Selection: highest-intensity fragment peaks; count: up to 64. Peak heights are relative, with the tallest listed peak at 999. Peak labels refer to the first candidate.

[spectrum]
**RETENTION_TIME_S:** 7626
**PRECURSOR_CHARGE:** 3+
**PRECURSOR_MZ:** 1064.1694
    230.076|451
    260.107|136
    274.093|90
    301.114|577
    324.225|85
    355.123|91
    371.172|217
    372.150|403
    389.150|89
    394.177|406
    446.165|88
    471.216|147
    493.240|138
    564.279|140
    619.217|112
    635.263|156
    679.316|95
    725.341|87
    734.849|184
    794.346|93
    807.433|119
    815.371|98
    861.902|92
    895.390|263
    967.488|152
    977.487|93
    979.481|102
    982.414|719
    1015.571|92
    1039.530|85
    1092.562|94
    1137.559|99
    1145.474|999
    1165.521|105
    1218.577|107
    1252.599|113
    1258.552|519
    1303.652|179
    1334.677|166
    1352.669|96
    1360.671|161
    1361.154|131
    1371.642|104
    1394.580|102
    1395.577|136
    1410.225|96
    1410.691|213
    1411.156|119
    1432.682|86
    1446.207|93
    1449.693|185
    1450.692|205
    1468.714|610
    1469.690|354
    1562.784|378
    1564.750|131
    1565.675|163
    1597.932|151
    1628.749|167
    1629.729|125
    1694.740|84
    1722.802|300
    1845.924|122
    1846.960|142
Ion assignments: y3 at 394.177, y4 at 493.240, y5 at 564.279, y6 at 679.316, y7 at 794.346, y8 at 895.390, y9 at 982.414, y10 at 1145.474, y11 at 1258.552, y12 at 1371.642, y13 at 1468.714, y13++ at 734.849, y14 at 1628.749, y24++ at 1360.671, b2 at 230.076, b3 at 301.114, b4 at 372.150, b5 at 471.216, b13 at 1334.677, b14 at 1449.693, b14++ at 725.341, b15 at 1562.784, b16 at 1722.802, b16++ at 861.902, y7-NH3++ at 389.150, y13-H2O at 1450.692, b4-NH3 at 355.123, b14-NH3 at 1432.682, internal VC[+57.0215] at 260.107, internal PLL at 324.225, internal IC[+57.0215]P at 371.172
Call: DNAAVDGISLHLQDIC[+57.0215]PLLYSTDDAVC[+57.0215]SK, probability 0.99
Modifications: carbamidomethylation on C16 and carbamidomethylation on C27
Formula: C135H216N36O49S2
Calculated monoisotopic mass: 3189.4958 Da
Precursor mass error: -3.0 ppm
Matched intensity: 67%
Bonds covered: 18 of 28
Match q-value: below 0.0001
Order not fixed by the main ion series: D1-N2, D6-Q13, C27-K29

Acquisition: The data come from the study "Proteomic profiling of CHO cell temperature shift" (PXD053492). Sample from Cricetulus griseus. Recorded for this sample: strain: CHO-K1 (monoclonal antibody producing); material: cells; medium: SFM-II; treatment: temperature shift to 31 °C. Proteolysis: trypsin. Tandem mass spectra were obtained on Orbitrap Eclipse by means of HCD fragmentation.